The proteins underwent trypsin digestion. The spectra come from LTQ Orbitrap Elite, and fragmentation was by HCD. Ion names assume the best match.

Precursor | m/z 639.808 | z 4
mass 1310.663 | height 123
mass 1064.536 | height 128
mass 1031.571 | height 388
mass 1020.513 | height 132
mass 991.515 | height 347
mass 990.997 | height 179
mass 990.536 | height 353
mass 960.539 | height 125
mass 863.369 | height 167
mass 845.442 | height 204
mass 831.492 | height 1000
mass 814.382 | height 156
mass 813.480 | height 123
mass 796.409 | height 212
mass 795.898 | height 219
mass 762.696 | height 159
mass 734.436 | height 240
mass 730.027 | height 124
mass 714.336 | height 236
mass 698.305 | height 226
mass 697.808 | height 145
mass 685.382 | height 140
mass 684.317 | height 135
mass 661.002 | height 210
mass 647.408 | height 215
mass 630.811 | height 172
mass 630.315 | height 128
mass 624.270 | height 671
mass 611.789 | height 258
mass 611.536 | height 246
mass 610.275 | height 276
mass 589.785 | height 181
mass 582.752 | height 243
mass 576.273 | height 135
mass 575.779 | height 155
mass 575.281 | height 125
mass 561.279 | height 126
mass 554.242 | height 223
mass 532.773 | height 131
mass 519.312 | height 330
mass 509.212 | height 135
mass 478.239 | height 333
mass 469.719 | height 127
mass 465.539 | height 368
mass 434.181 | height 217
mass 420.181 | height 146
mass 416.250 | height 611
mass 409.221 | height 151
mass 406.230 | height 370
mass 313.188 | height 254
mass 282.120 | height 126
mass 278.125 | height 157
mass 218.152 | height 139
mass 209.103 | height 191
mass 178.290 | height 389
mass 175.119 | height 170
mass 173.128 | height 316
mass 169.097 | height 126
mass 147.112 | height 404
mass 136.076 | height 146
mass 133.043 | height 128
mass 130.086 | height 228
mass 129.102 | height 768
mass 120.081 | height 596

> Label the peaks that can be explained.
831.492 y(8), 129.102 y(1)-H2O, 624.270 b(12)++, 416.250 y(8)++, 120.081 imm(F), 147.112 y(1), 1031.571 y(10), 406.230 y(4), 465.539 b(13)+++, 478.239 b(5)-H3PO4, 519.312 y(5), 173.128 a(2), 611.789 y(23)++++ M+1, 313.188 internal PSK, 611.536 y(23)++++, 734.436 y(7), 714.336 b(14)-H3PO4++, 130.086 y(1)-NH3, 698.305 b(13)++ M+1, 795.898 y(15)++, 434.181 b(8)++, 647.408 y(6), 661.002 y(19)+++, 845.442 y(16)++, 209.103 internal AH, 990.997 y(19)++, 863.369 b(16)++, 814.382 b(16)-H3PO4++, 575.779 b(12)-H3PO4++ M+1, 409.221 b(4), 697.808 b(13)++, 218.152 y(2), 509.212 b(14)+++, 282.120 internal SGH, 575.281 b(12)-H3PO4++, 960.539 y(9), 813.480 y(8)-H2O

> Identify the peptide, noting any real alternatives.
LSAHS[+79.9663]PGHVSGHFMAEPSKITSAK - strong